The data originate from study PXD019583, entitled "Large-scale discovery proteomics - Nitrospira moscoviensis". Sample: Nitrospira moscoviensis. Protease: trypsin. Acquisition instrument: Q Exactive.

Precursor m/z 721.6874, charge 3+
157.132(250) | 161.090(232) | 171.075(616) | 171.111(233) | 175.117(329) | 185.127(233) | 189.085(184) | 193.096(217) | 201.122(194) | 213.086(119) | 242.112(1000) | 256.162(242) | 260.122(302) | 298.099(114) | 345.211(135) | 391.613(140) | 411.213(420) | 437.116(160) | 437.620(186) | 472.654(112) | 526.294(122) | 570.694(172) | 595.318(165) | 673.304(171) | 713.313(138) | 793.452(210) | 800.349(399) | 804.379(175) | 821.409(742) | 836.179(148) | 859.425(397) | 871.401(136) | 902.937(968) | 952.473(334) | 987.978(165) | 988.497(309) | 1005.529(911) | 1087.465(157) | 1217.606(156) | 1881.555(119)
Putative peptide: TSAVSGSEARPDPDAVTISFR [fairly confident]
Bonds covered: 8 of 20
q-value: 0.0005
Source protein: Sigma-54 dependent transcriptional regulator (NITMOv2_3257, A0A0K2GG98)
Residues: 400-420
Taxon: Nitrospira moscoviensis
Residues the ladder does not order: T1-S2, G6-R10, P11-D12, P13-D14, A15-F20
Fragment ions:
157.132(250) [?] | 161.090(232) [a_2] | 171.075(616) [b_2-H2O] | 171.111(233) [int AV] | 175.117(329) [y_1] | 185.127(233) [?] | 189.085(184) [b_2] | 193.096(217) [?] | 201.122(194) [int VT] | 213.086(119) [int PD] | 242.112(1000) [b_3-H2O] | 256.162(242) [?] | 260.122(302) [b_3] | 298.099(114) [?] | 345.211(135) [?] | 391.613(140) [?] | 411.213(420) [?] | 437.116(160) [?] | 437.620(186) [?] | 472.654(112) [?] | 526.294(122) [?] | 570.694(172) [?] | 595.318(165) [?] | 673.304(171) [?] | 713.313(138) [?] | 793.452(210) [y_7] | 800.349(399) [?] | 804.379(175) [?] | 821.409(742) [?] | 836.179(148) [?] | 859.425(397) [y_16++] | 871.401(136) [?] | 902.937(968) [y_17++] | 952.473(334) [y_18++] | 987.978(165) [?] | 988.497(309) [y_9-NH3] | 1005.529(911) [y_9] | 1087.465(157) [?] | 1217.606(156) [y_11] | 1881.555(119) [?]